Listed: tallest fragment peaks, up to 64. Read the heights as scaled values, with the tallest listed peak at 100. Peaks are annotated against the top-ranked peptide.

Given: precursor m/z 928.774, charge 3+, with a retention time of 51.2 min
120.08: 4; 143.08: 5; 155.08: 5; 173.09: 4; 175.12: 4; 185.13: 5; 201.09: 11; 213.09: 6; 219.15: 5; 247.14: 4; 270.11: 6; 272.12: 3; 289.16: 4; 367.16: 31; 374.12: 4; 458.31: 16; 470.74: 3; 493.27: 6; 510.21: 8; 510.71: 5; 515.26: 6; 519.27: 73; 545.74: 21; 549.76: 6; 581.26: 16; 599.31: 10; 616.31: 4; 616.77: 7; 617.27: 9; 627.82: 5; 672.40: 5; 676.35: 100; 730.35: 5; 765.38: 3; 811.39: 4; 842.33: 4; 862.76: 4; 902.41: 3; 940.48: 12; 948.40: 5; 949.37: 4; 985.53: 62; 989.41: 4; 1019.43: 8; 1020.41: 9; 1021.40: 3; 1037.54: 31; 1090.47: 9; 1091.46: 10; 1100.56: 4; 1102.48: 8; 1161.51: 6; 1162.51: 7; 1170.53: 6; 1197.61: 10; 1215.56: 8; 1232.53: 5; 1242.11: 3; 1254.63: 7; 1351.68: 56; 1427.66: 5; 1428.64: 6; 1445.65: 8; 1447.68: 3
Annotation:
* 120.08 = Imm-F
* 143.08 = int AA
* 155.08 = int PG
* 173.09 = int EA-28
* 175.12 = y1
* 201.09 = int EA
* 213.09 = int PD
* 219.15 = a2
* 247.14 = b2
* 270.11 = int GPD
* 272.12 = int EAA
* 367.16 = int PGPD
* 458.31 = y4
* 493.27 = y9^2
* 599.31 = y11^2
* 627.82 = y12^2
* 672.40 = y6
* 676.35 = y13^2
* 948.40 = b8
* 985.53 = y9
* 1019.43 = b9
* 1090.47 = b10
* 1100.56 = y10
* 1161.51 = b11
* 1162.51 = b11+i
* 1197.61 = y11
* 1232.53 = b12
* 1254.63 = y12
* 1351.68 = y13
Matches: {"FVDEQEEAAAAAAEPGPDPSEVDGLLR selected as M+1": "highly likely, 90%"}
Mods: none
Molecular formula: C119H183N31O46
Calculated mass: 2782.2933 Da
Bonds covered: 14 of 26
Neutral mass: 2783.300 Da (M+1 peak)
Residues the ladder does not order: F1-V2, D3-A8, A13-E14, P19-E21, V22-D23, G24-L26

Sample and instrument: In terms of species, the sample is from Homo sapiens. Peptides were generated by digestion with trypsin. The experiment used HCD for fragmentation.